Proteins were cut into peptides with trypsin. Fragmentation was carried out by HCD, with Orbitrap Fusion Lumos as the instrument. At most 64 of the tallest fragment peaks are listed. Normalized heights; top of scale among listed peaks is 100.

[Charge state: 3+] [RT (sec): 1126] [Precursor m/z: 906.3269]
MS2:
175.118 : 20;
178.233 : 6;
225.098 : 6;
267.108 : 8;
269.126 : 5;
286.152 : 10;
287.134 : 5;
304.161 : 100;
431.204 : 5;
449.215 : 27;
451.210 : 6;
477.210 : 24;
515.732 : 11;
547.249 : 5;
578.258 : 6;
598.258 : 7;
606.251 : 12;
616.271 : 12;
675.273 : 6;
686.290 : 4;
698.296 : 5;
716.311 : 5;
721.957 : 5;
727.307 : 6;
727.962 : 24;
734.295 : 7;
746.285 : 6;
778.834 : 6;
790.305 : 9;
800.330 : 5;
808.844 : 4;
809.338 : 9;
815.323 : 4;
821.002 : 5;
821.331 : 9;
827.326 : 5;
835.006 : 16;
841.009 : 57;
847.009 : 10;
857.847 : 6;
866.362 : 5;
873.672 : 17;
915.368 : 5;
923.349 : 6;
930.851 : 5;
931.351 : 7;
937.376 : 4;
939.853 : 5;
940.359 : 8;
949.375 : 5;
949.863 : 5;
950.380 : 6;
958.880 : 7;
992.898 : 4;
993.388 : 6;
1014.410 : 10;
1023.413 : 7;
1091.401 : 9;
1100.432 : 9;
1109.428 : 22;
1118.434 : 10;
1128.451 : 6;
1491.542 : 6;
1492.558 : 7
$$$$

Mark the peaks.
175.118  y1 +R
304.161  y2 +E
547.249  y4 +QD
1128.451  y8
857.847  y13^2
915.368  y14^2 +D
477.210  b4
606.251  b5 +E
286.152  y2-H2O
287.134  y2-NH3
616.271  y5-H3PO4
451.210  y7-H3PO4^2
515.732  y8-H3PO4^2
808.844  y13-H3PO4^2
866.362  y14-H3PO4^2
675.273  b6-H3PO4
790.305  b7-H3PO4
1091.401  b10-H3PO4
1491.542  b13-H3PO4
746.285  b13-H3PO4^2
449.215  a4
578.258  a5
873.672  parent-H3PO4^3
267.108  internal HE
1492.558  b13-H3PO4 iso1

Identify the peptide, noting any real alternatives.
(-17.03)-QLDHES(+79.97)DDADREDEERS(+79.97)QDER - 99%

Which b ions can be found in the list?
b4 and b5.

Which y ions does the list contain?
y1, y2, y4, y8, y13 and y14.